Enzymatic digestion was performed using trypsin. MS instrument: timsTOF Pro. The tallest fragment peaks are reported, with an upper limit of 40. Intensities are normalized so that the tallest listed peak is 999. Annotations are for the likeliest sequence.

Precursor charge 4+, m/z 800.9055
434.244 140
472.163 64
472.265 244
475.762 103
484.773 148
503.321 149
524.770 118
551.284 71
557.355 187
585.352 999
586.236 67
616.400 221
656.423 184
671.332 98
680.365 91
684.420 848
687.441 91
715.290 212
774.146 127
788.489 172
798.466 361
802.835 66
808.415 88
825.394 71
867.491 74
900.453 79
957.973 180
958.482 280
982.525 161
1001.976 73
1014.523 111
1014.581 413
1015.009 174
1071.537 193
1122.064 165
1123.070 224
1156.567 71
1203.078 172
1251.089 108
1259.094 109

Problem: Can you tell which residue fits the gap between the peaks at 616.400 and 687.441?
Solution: gap=71.041; residue=alanine (A); residue mass=71.037

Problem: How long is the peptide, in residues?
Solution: It contains 27 residues.

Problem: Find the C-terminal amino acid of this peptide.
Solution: Residue: lysine (K).

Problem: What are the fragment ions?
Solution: 503.321 y5, 616.400 y6, 687.441 y7, 788.489 y8, 1014.581 y10, 900.453 y15^2, 957.973 y16^2, 1014.523 y17^2, 1071.537 y18^2, 1122.064 y19^2, 1259.094 y21^2, 472.265 b4, 585.352 b5, 684.420 b6, 798.466 b7, 958.482 b8, 1156.567 b10-NH3, 557.355 a5, 656.423 a6

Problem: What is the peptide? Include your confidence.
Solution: RFPALVNC[Carbamidomethyl]TNIDWFHEWPETALVSVAK
Match probability: 99%

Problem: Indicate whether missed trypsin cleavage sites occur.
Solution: Yes: after R1 (1 in all).

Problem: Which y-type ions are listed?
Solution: y5, y6, y7, y8, y10, y15, y16, y17, y18, y19 and y21.

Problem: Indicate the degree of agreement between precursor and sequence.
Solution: Theoretical m/z = 800.9051, thus error = +0.5 ppm.